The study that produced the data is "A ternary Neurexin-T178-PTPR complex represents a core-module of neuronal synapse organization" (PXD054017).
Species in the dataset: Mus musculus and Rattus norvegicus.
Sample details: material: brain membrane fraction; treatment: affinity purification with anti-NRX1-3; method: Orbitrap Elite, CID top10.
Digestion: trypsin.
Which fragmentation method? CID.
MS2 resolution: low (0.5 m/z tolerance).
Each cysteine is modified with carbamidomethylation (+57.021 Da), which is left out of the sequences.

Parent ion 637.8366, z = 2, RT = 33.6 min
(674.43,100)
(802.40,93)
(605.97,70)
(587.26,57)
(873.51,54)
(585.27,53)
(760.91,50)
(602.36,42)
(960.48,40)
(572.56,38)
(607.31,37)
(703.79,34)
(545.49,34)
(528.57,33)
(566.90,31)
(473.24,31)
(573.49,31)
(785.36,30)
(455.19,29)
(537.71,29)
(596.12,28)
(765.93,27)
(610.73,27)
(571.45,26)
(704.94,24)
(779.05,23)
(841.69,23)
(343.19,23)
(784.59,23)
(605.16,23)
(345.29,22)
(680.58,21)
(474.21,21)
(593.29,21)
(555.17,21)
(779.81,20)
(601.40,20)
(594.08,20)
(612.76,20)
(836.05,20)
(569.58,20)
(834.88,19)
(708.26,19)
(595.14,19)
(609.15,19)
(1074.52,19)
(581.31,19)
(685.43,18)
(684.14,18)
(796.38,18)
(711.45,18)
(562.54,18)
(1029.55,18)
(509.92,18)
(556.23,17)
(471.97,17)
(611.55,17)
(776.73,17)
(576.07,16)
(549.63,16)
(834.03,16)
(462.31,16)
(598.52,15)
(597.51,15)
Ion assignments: y3 (345.29) | b5-H2O (455.19) | b5 or y5 (473.24) | y12(2+) (581.31) | y6 (587.26) | b6 (601.40) | y7 (674.43) | b8-NH3 or y8-NH3 (785.36) | y8 (802.40) | y9 (873.51) | y10 (960.48) | b11 (1029.55) | y11 (1074.52)
Proposed sequence: ISNSAQSNGAVVK - 99%
PTMs: none | Calculated monoisotopic mass: 1273.6626 Da | Backbone bonds with an ion: 9 of 12 | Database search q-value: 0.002